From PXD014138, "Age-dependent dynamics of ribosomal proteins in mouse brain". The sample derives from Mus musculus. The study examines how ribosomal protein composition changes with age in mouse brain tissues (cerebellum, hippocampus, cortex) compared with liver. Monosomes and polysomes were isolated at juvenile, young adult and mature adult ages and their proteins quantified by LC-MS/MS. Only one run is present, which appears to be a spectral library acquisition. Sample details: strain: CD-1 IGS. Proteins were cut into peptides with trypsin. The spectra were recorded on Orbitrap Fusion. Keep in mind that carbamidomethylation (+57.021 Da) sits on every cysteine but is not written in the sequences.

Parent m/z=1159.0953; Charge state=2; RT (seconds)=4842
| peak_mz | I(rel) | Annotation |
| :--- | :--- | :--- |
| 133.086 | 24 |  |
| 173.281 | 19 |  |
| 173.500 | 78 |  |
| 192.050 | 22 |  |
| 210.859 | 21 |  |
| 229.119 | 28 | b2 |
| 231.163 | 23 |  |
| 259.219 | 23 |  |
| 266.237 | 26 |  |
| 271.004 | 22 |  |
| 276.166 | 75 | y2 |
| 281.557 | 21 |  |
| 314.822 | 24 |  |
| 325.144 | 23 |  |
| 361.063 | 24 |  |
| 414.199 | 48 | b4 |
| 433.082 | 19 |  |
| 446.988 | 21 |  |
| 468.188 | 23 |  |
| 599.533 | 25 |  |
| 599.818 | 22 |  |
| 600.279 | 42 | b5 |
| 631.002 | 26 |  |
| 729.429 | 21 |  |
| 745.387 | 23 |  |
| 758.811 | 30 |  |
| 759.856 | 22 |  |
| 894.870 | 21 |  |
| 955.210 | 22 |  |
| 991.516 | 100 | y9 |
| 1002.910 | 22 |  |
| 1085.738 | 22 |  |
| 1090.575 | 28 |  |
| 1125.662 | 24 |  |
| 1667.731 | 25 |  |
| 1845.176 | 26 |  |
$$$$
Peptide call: (fo)-SLGQWLQEEKVPAIYGVDTR
Reliability: 40%
Neutral mass: 2316.176 Da